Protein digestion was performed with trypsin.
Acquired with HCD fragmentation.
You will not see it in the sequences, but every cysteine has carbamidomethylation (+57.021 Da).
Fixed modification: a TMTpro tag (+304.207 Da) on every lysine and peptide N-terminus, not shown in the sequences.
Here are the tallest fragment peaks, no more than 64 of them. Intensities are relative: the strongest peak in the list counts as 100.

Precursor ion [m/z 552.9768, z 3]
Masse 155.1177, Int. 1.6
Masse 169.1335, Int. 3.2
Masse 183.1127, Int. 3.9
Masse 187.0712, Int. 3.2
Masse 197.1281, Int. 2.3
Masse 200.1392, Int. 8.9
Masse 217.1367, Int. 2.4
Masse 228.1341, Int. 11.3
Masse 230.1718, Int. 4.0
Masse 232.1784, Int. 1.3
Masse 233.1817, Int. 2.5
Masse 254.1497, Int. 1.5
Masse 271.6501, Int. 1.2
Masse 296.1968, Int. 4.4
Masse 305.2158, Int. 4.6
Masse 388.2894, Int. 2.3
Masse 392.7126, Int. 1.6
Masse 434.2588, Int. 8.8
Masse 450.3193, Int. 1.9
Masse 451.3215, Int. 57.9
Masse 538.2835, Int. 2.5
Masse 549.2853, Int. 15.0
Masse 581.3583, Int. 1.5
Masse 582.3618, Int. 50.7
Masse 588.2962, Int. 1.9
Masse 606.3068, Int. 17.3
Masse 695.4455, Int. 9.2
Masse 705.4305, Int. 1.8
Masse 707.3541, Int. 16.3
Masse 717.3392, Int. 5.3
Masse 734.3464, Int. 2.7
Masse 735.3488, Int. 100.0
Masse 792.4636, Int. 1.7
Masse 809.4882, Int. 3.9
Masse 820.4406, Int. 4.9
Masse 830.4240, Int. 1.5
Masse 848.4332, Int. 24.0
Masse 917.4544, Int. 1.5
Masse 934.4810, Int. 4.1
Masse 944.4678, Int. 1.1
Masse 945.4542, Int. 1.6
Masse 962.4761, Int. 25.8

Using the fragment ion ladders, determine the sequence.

Charge 3+ and m/z 552.9768 put the neutral mass of the precursor at 1655.909 Da.

The y-ion series, read from the C-terminus, with a start of 19.018 (water plus a proton):
y1 451.3215: +432.3037 = K(+304.21)
y2 582.3618: +131.0403 = M
y3 695.4455: +113.0837 = L/I
y4 809.4882: +114.0427 = N
Last y -> MH+ (whole peptide): 847.43 = a gap of unknown composition

For the b series, read from the N-terminus and start from a proton (1.007):
b1 434.2588: +433.2515 = E with the terminal +304.21
b2 549.2853: +115.0265 = D
b3 606.3068: +57.0215 = G
b4 735.3488: +129.0420 = E
b5 848.4332: +113.0844 = L/I
b6 962.4761: +114.0429 = N
MH+ less water exceeds the last b ion by 676.43, corresponding to a gap of unknown composition

The spectrum matches EDGELNLMK, whose calculated mass is 1655.905 Da. The masses do not tell L from I, so that choice is not read from the ladders.

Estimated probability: 0.99
Ions assigned: GE internal (187.0712) | LN-CO internal (200.1392) | LN internal (228.1341) | cleaved tag (305.2158) | b1 (434.2588) | y1 (451.3215) | b2 (549.2853) | y2 (582.3618) | b3-H2O (588.2962) | b3 (606.3068) | y3 (695.4455) | a4 (707.3541) | b4-H2O (717.3392) | b4 (735.3488) | y4-NH3 (792.4636) | y4 (809.4882) | a5 (820.4406) | b5-H2O (830.4240) | b5 (848.4332) | a6 (934.4810) | b6-H2O (944.4678) | b6-NH3 (945.4542) | b6 (962.4761)